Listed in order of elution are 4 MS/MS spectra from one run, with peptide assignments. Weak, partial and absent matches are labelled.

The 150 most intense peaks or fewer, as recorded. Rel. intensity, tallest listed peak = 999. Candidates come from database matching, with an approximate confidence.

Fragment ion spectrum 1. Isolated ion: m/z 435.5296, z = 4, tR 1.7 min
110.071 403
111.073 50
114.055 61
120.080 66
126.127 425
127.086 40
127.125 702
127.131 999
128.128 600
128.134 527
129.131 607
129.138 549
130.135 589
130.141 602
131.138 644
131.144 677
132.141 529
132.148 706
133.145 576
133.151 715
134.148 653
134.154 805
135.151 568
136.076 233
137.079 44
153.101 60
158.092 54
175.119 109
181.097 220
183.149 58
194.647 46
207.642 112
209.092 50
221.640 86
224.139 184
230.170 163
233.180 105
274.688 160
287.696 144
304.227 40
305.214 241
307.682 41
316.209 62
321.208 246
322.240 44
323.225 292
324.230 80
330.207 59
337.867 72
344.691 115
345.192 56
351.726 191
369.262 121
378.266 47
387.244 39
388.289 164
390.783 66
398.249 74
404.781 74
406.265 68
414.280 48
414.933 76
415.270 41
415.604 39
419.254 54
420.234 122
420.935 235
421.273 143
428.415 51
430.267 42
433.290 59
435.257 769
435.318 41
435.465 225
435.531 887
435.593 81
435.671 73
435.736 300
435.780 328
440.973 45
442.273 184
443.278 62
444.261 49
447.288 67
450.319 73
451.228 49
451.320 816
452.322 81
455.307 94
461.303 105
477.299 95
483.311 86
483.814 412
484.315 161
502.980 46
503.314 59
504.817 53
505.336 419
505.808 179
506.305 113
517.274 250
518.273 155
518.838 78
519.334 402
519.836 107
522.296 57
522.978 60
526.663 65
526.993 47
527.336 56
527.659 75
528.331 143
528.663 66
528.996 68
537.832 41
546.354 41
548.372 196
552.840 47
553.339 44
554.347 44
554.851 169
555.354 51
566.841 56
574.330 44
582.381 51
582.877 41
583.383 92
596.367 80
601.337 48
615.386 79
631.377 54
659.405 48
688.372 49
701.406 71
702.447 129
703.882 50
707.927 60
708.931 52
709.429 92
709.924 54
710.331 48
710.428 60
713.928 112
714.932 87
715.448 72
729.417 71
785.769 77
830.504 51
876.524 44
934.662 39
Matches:
  (tmtpro)-K(tmtpro)QTQPPK(tmtpro), probability 0.60
Annotation:
mz,ion
127.131,reporter ion
435.531,parent++++
451.320,y1
134.154,reporter ion
133.151,reporter ion
132.148,reporter ion
127.125,reporter ion
131.144,reporter ion
134.148,reporter ion
131.138,reporter ion
129.131,reporter ion
130.141,reporter ion
128.128,reporter ion
130.135,reporter ion
133.145,reporter ion
135.151,reporter ion
129.138,reporter ion
132.141,reporter ion
128.134,reporter ion
126.127,reporter ion
483.814,b3++
305.214,whole tag
548.372,y2
484.315,b3++ iso1
274.688,y2++
369.262,b1++
452.322,y1 iso1
596.367,b5++
433.290,b2++
387.244,y4++

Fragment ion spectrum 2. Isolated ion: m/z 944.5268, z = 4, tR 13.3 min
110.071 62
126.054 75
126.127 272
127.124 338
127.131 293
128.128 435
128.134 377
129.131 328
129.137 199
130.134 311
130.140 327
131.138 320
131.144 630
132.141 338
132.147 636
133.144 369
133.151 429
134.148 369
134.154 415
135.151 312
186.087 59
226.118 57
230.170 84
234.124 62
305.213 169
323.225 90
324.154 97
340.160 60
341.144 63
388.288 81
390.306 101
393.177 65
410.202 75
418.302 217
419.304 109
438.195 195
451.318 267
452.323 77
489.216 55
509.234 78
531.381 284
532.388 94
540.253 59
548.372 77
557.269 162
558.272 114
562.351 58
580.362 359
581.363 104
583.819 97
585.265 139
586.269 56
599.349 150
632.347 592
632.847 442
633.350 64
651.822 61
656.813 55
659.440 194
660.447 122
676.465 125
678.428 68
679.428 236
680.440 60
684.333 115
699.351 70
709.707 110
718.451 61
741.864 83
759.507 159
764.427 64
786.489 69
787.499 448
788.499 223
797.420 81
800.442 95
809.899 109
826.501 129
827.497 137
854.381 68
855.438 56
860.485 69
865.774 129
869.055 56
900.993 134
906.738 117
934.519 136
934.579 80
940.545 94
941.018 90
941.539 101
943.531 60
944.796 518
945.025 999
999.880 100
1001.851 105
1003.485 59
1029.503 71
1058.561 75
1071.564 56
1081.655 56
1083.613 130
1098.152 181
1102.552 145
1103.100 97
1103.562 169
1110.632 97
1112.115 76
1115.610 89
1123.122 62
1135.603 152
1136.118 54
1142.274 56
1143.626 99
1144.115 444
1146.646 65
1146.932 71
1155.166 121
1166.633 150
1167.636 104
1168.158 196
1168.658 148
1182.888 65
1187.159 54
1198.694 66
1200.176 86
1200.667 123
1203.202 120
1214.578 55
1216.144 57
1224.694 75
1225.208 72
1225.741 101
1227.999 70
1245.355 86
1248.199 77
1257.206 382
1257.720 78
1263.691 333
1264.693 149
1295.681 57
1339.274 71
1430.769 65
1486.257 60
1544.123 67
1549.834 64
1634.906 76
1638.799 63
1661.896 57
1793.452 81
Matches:
  (tmtpro)-LIQQPQNASM(ox)FVNRPALGILPPENFVEK(tmtpro), probability 0.99
Annotation:
mz,ion
132.147,reporter ion
131.144,reporter ion
632.347,y8++
787.499,b4
632.847,y8++ iso1
128.128,reporter ion
133.151,reporter ion
134.154,reporter ion
128.134,reporter ion
133.144,reporter ion
134.148,reporter ion
580.362,y2
127.124,reporter ion
132.141,reporter ion
1263.691,y8
129.131,reporter ion
130.140,reporter ion
131.138,reporter ion
135.151,reporter ion
130.134,reporter ion
127.131,reporter ion
531.381,b2
126.127,reporter ion
451.318,y1
679.428,y3
788.499,b4 iso1
418.302,b1
129.137,reporter ion
438.195,int(PPEN)
659.440,b3
305.213,whole tag
759.507,a4
1166.633,y7
1264.693,y8 iso1
585.265,int(PPENF)
827.497,y4 iso1
826.501,y4
1200.667,b19++ iso1
660.447,b3 iso1
684.333,int(PPENFV)
419.304,b1 iso1
1167.636,y7 iso1
581.363,y2 iso1
390.306,a1
1143.626,b18++
583.819,y7++
324.154,int(PPE)
940.545,y5
532.388,b2 iso1
1200.176,b19++
1248.199,b20-NH3++
452.323,y1 iso1
1058.561,b16++
633.350,y8++ iso2
1549.834,y25-H2O++
341.144,int(PEN)
340.160,int(PQN)
562.351,y2-H2O
586.269,int(PPENF) iso1

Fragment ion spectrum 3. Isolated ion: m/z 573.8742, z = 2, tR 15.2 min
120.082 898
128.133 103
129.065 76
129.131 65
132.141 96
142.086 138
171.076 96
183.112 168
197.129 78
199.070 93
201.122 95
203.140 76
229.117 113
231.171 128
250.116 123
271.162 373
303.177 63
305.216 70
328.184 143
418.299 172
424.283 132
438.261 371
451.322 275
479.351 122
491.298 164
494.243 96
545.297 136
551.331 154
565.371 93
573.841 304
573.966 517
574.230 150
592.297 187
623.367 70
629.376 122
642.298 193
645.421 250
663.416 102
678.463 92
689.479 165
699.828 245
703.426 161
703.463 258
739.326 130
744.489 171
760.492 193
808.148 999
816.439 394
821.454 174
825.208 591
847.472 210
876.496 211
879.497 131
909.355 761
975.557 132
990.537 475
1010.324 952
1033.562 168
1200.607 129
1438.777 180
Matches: unassigned

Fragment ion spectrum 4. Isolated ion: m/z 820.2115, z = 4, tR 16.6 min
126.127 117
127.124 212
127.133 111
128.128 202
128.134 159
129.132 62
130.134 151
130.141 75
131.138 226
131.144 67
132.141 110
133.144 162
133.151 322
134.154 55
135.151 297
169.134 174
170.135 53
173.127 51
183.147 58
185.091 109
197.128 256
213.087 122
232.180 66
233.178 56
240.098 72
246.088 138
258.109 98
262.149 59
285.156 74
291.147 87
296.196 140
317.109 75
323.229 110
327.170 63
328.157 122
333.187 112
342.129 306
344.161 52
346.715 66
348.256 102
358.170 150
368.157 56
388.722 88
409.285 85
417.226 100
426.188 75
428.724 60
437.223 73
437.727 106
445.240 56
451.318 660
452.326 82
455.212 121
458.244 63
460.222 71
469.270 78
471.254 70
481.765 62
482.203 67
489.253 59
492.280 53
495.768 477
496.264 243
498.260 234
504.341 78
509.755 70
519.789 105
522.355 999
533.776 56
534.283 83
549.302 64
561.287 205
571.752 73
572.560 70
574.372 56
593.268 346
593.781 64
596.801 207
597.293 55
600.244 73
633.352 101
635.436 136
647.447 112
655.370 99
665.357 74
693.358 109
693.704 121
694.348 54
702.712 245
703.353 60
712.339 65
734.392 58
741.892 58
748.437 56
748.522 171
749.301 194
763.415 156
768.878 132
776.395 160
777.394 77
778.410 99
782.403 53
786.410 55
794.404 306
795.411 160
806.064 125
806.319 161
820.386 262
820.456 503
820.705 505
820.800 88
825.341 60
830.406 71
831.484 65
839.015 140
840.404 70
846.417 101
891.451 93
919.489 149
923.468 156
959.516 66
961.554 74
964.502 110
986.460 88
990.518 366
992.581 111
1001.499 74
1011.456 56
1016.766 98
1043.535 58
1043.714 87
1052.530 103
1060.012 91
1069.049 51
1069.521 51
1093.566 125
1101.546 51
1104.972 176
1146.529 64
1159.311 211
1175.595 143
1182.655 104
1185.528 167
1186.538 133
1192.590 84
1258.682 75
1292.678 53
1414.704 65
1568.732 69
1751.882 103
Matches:
  (tmtpro)-DC(cam)LTPVMAVNMLTQQEVPVVILAK(tmtpro), probability 0.90
Annotation:
mz,ion
522.355,y2
451.318,y1
990.518,b6
133.151,reporter ion
794.404,b4
135.151,reporter ion
131.138,reporter ion
127.124,reporter ion
128.128,reporter ion
748.522,y4
133.144,reporter ion
776.395,b4-H2O
795.411,b4 iso1
128.134,reporter ion
130.134,reporter ion
358.170,int(TQQ)
296.196,int(VPV)
635.436,y3
126.127,reporter ion
127.133,reporter ion
132.141,reporter ion
693.358,b3
891.451,b5
1043.714,y7
1192.590,b8
504.341,y2-H2O
777.394,b4-H2O iso1
130.141,reporter ion
665.357,a3
285.156,int(AVN)
460.222,int(NMLT)
471.254,int(LTQQ)
131.144,reporter ion
458.244,int(VNML)
129.132,reporter ion
134.154,reporter ion

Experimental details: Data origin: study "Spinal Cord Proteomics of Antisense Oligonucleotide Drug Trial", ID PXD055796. organism=Homo sapiens. Conditions of this sample: run type: fraction series; material: spinal cord tissue; extract: high-pH reversed-phase peptide fraction; fraction: 28. Protease: trypsin. Mass spectrometer Orbitrap Astral, fragmentation HCD.